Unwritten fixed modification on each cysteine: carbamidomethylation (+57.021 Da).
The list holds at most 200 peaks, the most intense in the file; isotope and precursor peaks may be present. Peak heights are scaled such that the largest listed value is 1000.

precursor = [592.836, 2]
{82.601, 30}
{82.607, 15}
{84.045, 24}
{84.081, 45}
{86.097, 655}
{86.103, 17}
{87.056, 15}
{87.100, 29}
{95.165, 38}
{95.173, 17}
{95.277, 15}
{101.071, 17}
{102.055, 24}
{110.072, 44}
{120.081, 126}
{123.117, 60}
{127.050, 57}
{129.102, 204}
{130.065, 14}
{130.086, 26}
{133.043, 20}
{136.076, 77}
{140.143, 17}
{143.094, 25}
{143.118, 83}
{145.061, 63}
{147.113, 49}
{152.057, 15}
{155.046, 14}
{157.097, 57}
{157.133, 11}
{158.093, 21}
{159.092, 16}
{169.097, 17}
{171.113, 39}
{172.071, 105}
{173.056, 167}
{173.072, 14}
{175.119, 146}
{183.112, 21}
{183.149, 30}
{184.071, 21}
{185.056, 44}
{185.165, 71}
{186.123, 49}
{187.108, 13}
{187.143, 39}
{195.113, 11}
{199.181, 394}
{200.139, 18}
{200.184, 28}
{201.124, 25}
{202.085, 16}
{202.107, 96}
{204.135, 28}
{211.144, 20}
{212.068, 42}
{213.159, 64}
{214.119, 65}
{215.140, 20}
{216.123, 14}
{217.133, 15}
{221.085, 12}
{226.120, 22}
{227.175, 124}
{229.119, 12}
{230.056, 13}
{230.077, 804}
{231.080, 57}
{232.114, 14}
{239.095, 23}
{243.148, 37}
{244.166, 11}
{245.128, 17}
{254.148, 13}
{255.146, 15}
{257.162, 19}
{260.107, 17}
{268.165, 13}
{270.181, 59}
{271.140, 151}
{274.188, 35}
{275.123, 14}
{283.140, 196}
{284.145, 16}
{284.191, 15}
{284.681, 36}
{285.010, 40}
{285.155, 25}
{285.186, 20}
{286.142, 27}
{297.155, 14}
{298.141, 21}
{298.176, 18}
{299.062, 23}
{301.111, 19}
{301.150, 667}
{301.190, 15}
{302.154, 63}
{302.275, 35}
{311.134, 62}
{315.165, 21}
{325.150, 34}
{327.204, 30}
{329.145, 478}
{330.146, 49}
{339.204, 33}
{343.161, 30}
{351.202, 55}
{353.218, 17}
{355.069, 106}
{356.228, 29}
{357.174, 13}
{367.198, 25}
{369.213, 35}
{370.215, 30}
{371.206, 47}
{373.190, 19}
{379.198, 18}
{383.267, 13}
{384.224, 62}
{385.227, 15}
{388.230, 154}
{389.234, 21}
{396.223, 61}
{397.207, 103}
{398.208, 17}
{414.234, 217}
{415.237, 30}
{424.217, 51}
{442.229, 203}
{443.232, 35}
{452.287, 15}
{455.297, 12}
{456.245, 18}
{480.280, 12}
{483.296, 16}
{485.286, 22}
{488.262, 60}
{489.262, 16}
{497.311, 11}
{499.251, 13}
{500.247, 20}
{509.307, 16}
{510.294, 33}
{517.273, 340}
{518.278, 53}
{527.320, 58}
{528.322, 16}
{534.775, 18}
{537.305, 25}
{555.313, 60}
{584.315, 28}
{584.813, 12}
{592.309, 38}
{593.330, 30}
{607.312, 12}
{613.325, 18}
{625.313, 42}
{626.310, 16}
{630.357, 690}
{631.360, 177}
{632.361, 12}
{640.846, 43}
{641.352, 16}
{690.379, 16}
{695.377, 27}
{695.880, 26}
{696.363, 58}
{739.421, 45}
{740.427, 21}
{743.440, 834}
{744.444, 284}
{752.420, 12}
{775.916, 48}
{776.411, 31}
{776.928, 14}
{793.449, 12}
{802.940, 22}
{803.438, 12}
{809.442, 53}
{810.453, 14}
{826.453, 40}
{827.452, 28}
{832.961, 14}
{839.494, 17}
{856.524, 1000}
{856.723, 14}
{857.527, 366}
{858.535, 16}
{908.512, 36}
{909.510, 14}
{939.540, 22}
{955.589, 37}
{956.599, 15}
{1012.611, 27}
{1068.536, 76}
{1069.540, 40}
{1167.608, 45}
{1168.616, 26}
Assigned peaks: 175.119 y1 +R, 274.188 y2 +V, 388.230 y3 +N, 517.273 y4 +E, 630.357 y5 +L, 743.440 y6 +L, 856.524 y7 +L, 955.589 y8 +V, 1012.611 y9 +G, 173.056 b2 +N[Deamidated]G, 230.077 b3 +G, 329.145 b4 +V, 442.229 b5 +L, 555.313 b6 +L, 158.093 y1-17, 257.162 y2-17, 371.206 y3-17, 500.247 y4-17, 613.325 y5-17, 839.494 y7-17, 155.046 b2-18, 212.068 b3-18, 311.134 b4-18, 424.217 b5-18, 537.305 b6-18, 145.061 a2, 202.085 a3, 301.150 a4, 414.234 a5, 527.320 a6, 129.102 int GV-28, 157.097 int GV, 185.165 int VL-28, 186.123 int NV-28, 199.181 int LL-28, 213.159 int VL, 214.119 int NV, 227.175 int LL, 270.181 int GVL, 325.150 int ENV-18, 327.204 int GGVL, 343.161 int ENV, 357.174 int LEN, 383.267 int GVLL, 456.245 int LENV, 84.045 imm. E-18, 86.097 imm. L/I, 87.056 imm. N, 102.055 imm. E, 87.100 imm. L/I isotope, 200.184 int LL-28 isotope, 231.080 b3 isotope, 302.154 a4 isotope, 330.146 b4 isotope, 389.234 y3 isotope, 415.237 a5 isotope, 443.232 b5 isotope, 518.278 y4 isotope, 528.322 a6 isotope, 631.360 y5 isotope, 632.361 y5 2nd isotope, 744.444 y6 isotope, 857.527 y7 isotope, 858.535 y7 2nd isotope, 956.599 y8 isotope
Peptide call: N[Deamidated]GGVLLLENVR (99%)
Modifications: deamidation on N1
Theoretical neutral mass: 1183.6561 Da
Explained intensity: 69%
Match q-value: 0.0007
Protein match: Phosphoglycerate kinase (PGK, D8LEV5)
Position in protein: 197-207
Taxon: Ectocarpus siliculosus
Order taken from the database: N1-G2

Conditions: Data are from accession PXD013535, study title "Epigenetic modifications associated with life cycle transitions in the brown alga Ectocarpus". The material is from Ectocarpus siliculosus. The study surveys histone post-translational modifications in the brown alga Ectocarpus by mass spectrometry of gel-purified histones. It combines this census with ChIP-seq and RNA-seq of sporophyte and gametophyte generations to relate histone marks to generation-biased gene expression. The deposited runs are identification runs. Recorded for this sample: strain: Ec32; material: histones from isolated nuclei; extract: acid-extracted histones, SDS-PAGE gel band, protease digest. Proteins were cut into peptides with trypsin. Mass spectrometer: Q Exactive HF-X. Fragmentation method: HCD.